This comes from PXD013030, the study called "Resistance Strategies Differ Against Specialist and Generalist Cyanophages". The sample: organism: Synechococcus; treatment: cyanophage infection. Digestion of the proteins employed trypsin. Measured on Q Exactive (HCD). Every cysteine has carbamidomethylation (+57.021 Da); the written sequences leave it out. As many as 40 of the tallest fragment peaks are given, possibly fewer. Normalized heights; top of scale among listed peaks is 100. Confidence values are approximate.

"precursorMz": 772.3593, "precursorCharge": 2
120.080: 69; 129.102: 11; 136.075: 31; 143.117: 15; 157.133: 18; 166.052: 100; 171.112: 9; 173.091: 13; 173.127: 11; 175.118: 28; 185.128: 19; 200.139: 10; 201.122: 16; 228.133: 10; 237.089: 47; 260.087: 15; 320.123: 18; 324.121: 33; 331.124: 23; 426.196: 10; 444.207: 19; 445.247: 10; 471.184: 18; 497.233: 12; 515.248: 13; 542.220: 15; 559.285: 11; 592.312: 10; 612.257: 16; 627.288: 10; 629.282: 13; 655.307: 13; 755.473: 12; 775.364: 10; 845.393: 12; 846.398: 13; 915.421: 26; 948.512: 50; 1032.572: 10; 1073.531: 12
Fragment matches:
166.052	y1
237.089	y2
324.121	y3
471.184	y4
542.220	y5
655.307	y6
915.421	y8
260.087	b3
331.124	b4
444.207	b5
515.248	b6
629.282	b7
1073.531	b11
173.091	y2-CH4SO
426.196	b5-H2O
497.233	b6-H2O
612.257	b7-NH3
157.133	int(AL-CO)
185.128	int(AL)
592.312	int(PYLAF)
120.080	Imm-F
136.075	Imm-Y
Ranking:
1. SGDALANPYLAFSAM[Oxidation] - 99%
PTMs: oxidation on M15
Theoretical neutral mass: 1542.7024 Da
Precursor error: +1.0 ppm
Share of listed intensity explained: 67%
Cleavages seen: 11 of 14
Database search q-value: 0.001
Specificity: one end was not made by the enzyme
Order taken from the database: S1-D3, P8-Y9